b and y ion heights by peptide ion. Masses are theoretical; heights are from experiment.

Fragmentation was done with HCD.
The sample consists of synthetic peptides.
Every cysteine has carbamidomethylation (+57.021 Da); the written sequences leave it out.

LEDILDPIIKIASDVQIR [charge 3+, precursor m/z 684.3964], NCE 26
[
175.1190, 18 (y1)
243.1339, 348 (b2)
288.2030, 9 (y2)
358.1609, 293 (b3)
416.2616, 13 (y3)
471.2449, 93 (b4)
515.3300, 82 (y4)
571.8482, 26 (y10²⁺)
575.8395, 7 (b10²⁺)
584.3290, 32 (b5)
628.3903, 3 (y11²⁺)
630.3569, 31 (y5)
632.3816, 8 (b11²⁺)
667.9001, 13 (b12²⁺)
676.9166, 503 (y12²⁺)
699.3560, 34 (b6)
717.3890, 117 (y6)
734.4301, 244 (y13²⁺)
768.9296, 2 (b14²⁺)
788.4261, 123 (y7)
790.9722, 443 (y14²⁺)
796.4087, 6 (b7)
847.5142, 161 (y15²⁺)
901.5101, 76 (y8)
905.0276, 999 (y16²⁺)
909.4928, 20 (b8)
969.5490, 168 (y17²⁺)
1022.5768, 26 (b9)
1029.6051, 54 (y9)
1142.6892, 19 (y10)
1150.6718, 8 (b10)
1352.8260, 16 (y12)
1467.8529, 2 (y13)
]

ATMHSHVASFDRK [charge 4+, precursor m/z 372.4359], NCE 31
[
147.1128, 91 (y1)
152.1106, 232 (y2²⁺)
173.0921, 168 (b2)
303.2139, 316 (y2)
326.6743, 141 (y5²⁺)
349.5174, 77 (y9³⁺)
357.1676, 77 (b10³⁺)
362.1928, 96 (y6²⁺)
395.2037, 251 (y10³⁺)
411.7271, 70 (y7²⁺)
418.2408, 166 (y3)
438.8839, 120 (y11³⁺)
480.2565, 114 (y8²⁺)
523.7725, 183 (y9²⁺)
565.3093, 203 (y4)
592.3020, 262 (y10²⁺)
652.3413, 865 (y5)
657.8222, 62 (y11²⁺)
665.2824, 70 (b6)
723.3784, 999 (y6)
822.4468, 212 (y7)
959.5057, 152 (y8)
]

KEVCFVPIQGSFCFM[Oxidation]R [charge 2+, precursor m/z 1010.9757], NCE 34
[
175.1190, 98 (y1)
258.1448, 195 (b2)
357.2133, 456 (b3)
469.2228, 24 (y3)
517.2439, 106 (b4)
664.3123, 441 (b5)
763.3807, 551 (b6)
920.3753, 118 (y7)
1048.4338, 105 (y8)
1161.5179, 59 (y9)
1258.5707, 999 (y10)
1357.6392, 130 (y11)
1504.7075, 64 (y12)
1664.7382, 41 (y13)
1699.7971, 107 (b14)
]